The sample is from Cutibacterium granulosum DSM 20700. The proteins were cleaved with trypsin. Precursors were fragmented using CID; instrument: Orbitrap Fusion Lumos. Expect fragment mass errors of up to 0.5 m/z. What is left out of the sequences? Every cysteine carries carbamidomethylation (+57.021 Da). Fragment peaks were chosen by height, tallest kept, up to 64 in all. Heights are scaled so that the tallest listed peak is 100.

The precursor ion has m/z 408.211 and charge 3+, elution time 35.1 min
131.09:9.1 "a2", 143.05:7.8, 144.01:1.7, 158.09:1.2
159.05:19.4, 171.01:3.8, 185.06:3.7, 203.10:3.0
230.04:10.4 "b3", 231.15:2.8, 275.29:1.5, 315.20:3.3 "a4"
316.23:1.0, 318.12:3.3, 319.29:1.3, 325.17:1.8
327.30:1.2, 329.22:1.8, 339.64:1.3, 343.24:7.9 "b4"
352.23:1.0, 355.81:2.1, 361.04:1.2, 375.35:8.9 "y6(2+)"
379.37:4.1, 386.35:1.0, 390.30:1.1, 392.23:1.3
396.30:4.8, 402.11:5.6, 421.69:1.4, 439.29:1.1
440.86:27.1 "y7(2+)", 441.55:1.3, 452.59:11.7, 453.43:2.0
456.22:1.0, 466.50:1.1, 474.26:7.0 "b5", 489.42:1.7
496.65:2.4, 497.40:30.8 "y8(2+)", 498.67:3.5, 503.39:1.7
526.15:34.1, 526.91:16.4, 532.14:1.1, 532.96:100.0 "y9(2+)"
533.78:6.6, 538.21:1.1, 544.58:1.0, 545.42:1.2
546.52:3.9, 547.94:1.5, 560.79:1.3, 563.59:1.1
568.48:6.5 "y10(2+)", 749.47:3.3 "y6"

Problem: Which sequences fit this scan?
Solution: SAALMPWHPGR (0.99)